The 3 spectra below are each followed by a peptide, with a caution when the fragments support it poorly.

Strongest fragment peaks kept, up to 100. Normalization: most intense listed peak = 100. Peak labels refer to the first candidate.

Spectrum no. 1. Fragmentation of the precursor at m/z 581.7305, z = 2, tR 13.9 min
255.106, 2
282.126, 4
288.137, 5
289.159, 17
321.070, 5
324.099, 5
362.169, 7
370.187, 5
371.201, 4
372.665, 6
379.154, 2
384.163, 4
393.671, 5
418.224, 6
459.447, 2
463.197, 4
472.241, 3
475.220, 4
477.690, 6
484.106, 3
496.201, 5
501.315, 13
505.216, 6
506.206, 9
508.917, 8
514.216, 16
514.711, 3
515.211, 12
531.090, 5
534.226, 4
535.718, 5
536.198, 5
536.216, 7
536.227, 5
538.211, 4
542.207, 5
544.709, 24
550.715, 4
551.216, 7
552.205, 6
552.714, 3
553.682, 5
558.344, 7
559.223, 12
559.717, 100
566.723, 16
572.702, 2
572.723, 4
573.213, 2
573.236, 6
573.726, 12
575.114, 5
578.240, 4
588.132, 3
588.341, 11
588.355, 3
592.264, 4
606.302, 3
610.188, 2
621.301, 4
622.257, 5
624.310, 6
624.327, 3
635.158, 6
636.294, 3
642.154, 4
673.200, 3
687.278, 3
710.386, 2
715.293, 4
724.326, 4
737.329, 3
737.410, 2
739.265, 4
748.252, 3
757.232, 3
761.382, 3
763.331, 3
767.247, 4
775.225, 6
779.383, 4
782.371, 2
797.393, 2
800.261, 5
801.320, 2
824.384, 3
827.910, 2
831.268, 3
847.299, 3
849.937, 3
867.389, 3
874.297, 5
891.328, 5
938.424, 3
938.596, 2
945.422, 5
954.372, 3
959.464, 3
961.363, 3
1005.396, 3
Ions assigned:
* 289.16 = y2
* 321.07 = b2
* 362.17 = y6-H2O²⁺
* 371.20 = y3-NH3
* 501.32 = y4
* 572.72 = prec-H2O²⁺
* 573.21 = prec-NH3²⁺
* 575.11 = b4
* 588.34 = y5
* 724.33 = y6-NH3
* 757.23 = b6-H2O
* 775.23 = b6
* 824.38 = y7-H2O
* 874.30 = b7
Suggested sequence: C[Carbamidomethyl]C[Carbamidomethyl]TESLVNR plus an aluminium ion in place of three protons (+23.958 Da), site not determined
Probability: 90%
Other contenders: none

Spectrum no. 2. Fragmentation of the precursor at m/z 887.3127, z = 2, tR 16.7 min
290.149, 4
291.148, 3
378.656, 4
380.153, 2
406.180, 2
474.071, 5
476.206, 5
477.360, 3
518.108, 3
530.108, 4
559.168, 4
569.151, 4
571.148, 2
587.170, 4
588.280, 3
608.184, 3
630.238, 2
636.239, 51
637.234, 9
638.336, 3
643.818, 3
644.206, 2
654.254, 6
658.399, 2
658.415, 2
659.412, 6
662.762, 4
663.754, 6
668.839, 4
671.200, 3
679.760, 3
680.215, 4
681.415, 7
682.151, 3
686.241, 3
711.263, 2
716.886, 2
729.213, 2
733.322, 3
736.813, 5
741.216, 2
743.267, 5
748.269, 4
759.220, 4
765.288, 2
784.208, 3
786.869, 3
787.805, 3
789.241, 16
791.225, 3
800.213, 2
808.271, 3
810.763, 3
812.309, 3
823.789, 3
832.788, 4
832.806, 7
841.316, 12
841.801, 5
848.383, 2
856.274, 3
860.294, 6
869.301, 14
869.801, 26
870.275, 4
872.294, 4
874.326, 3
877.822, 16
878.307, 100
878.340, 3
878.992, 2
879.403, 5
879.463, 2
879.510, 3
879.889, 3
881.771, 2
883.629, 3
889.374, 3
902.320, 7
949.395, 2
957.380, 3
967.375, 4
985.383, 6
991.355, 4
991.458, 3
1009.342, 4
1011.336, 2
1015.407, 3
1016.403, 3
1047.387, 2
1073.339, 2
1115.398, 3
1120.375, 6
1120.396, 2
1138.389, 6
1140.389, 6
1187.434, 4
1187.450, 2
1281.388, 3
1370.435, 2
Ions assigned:
* 290.15 = y2
* 476.21 = y4
* 569.15 = b4-H2O
* 587.17 = b4
* 636.24 = y5
* 654.25 = y11-NH3²⁺
* 662.76 = y11²⁺
* 741.22 = b6-H2O
* 759.22 = b6
* 789.24 = y6
* 872.29 = b7
* 878.31 = prec-H2O²⁺
* 902.32 = y7
* 967.38 = b8-H2O
* 985.38 = b8
* 1015.41 = y8
* 1120.38 = b9-H2O
* 1138.39 = b9
* 1187.45 = y10
Suggested sequence: EC[Carbamidomethyl]C[Carbamidomethyl]HGDLLEC[Carbamidomethyl]ADDR + an aluminium ion in place of three protons (+23.958 Da) (site open)
Probability: 90%
Other contenders: none

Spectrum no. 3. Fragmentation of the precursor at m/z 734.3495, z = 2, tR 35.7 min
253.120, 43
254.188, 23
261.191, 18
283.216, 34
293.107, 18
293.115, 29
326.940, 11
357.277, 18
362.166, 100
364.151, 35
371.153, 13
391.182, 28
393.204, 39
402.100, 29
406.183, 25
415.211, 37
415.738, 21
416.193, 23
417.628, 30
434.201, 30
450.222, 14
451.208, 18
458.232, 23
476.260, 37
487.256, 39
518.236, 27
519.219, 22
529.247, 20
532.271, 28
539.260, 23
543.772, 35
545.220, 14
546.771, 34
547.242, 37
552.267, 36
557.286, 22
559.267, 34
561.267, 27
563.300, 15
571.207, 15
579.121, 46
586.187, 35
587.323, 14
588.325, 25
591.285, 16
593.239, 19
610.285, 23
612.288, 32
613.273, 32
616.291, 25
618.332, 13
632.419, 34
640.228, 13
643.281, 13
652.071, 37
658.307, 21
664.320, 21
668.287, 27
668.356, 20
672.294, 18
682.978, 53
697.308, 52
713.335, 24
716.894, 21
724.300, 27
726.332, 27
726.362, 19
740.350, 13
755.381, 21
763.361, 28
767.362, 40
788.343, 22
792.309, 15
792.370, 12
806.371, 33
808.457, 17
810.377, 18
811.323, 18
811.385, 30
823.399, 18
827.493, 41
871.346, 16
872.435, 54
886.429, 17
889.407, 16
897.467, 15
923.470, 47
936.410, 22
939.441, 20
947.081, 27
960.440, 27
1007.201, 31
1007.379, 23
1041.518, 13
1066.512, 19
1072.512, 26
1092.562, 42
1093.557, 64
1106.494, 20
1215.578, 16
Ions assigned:
* 253.12 = y2
* 362.17 = b3
* 364.15 = y3-H2O
* 532.27 = b5
* 545.22 = y4
* 658.31 = y5
* 792.37 = b7-H2O
* 810.38 = b7
* 923.47 = b8
* 936.41 = y7
* 1106.49 = y9
* 1215.58 = b10
Suggested sequence: DVFLGMFLYEYA
Probability: 45%
Other contenders: none

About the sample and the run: Sample origin: Homo sapiens. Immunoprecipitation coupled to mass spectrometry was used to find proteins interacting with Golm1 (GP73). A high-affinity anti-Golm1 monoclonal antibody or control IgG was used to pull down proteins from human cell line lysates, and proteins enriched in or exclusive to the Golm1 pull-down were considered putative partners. Experimental condition: strain: NCI-H295R; treatment: anti-Golm1 (GP73) antibody pull-down; extract: immunoprecipitation. Digestion enzyme: trypsin. Note that the instrument was Bruker Daltonics timsTOF series.